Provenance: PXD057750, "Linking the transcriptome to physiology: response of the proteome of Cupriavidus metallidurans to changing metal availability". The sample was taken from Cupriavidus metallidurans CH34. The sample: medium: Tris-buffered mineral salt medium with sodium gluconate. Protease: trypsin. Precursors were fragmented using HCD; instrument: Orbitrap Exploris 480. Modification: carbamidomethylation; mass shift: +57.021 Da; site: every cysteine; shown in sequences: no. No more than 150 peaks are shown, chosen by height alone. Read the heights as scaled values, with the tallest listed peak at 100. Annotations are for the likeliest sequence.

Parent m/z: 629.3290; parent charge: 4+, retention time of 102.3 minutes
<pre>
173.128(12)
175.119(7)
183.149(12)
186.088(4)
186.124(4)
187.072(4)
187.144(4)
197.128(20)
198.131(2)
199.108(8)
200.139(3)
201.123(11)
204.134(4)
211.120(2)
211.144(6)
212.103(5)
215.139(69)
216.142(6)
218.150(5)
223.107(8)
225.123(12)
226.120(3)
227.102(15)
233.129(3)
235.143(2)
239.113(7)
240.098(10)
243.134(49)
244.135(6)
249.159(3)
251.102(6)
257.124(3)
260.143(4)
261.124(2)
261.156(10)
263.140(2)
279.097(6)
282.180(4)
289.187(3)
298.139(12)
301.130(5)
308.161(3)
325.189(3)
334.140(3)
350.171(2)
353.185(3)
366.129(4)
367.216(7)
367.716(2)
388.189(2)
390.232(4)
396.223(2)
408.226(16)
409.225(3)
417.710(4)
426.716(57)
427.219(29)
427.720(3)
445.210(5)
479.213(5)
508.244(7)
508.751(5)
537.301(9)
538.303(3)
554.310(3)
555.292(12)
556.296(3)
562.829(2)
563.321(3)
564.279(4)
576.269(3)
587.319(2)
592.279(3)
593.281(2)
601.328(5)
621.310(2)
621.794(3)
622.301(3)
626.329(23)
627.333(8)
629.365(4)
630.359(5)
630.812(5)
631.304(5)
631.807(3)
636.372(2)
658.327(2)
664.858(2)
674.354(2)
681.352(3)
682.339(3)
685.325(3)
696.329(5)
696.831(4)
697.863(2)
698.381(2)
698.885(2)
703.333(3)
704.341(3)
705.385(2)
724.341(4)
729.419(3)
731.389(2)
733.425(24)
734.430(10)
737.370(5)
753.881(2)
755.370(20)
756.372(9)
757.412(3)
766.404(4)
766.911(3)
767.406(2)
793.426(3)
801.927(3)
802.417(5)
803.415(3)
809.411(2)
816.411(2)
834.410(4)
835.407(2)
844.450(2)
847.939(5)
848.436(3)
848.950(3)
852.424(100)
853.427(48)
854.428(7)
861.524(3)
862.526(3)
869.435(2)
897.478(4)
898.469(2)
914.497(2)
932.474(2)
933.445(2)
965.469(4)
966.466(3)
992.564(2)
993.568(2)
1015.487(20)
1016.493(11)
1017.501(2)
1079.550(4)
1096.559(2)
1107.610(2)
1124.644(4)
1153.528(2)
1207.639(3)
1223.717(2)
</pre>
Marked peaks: y(2) (218.15), y(3) (289.19), y(4) (390.23), y(5) (537.30), y(6) (636.37), y(7) (733.43), y(7)++ (367.22), y(8) (861.52), y(9) (992.56), y(14)++ (766.40), y(15)++ (847.94), y(16)++ (897.48), b(2) (257.12), y(2)-H2O (200.14), y(2)-NH3 (201.12), y(14)-H2O++ (757.41), b(2)-H2O (239.11), b(2)-NH3 (240.10), b(3)-NH3 (353.19), b(6)-H2O (703.33), b(7)-H2O (802.42), b(8)-H2O (965.47), b(11)-NH3++ (631.30), b(12)-H2O++ (696.33), y(7)++ isotope (367.72), y(5) isotope (538.30), b(11)-NH3++ isotope (631.81), b(12)-H2O++ isotope (696.83), b(6)-H2O isotope (704.34), y(7) isotope (734.43), y(14)++ isotope (766.91), y(14)++ 2nd isotope (767.41), b(7)-H2O isotope (803.42), y(15)++ isotope (848.44), y(8) isotope (862.53), b(8)-H2O isotope (966.47), y(9) isotope (993.57)
Peptide candidates:
1. QQLTSYVYHTGMIMKPVFTAAK (prob. 99%)
Molecular formula: C115H180N28O31S2
Calculated mass: 2513.2811 Da
Mass error: +2.3 ppm
Protein match: NADP-dependent fused malic enzyme oxidoreductase phosphotransacetylase (maeB, Q1LQ12)